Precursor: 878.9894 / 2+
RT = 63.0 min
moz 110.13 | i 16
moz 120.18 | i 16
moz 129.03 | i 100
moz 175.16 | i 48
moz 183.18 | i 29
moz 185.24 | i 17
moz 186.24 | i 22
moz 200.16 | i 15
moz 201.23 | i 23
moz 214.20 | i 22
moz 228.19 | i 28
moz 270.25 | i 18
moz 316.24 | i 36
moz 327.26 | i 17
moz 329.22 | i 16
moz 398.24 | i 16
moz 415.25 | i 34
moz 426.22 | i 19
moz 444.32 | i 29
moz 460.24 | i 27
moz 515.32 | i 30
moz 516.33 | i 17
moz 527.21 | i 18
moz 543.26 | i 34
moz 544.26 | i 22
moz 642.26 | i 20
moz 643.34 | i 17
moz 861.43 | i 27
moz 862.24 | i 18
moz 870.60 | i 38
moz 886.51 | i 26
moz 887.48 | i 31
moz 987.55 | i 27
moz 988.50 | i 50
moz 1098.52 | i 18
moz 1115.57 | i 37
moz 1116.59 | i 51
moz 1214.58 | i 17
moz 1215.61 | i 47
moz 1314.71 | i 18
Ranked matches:
  KVTDVVQTGQQIWVR [high]
Theoretical neutral mass: 1755.9632 Da
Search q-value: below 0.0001
Measured neutral mass: 1755.964 Da
Order taken from the database: K1-V2, G9-I12, W13-V14
Assignments:
175.16 → y1
200.16 → a2
228.19 → b2
329.22 → b3
426.22 → b4-H2O
444.32 → b4
460.24 → y3
515.32 → a5
543.26 → b5
642.26 → b6
886.51 → y7
987.55 → y8
1098.52 → y9-NH3
1115.57 → y9
1214.58 → y10

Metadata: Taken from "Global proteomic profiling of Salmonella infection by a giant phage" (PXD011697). Species sampled: Salmonella phage SPN3US. The sample: material: cells; medium: M9CA medium with glucose. Digest: trypsin. The instrument in this experiment was Orbitrap Fusion Lumos. Fragment m/z values are accurate only to about 0.5.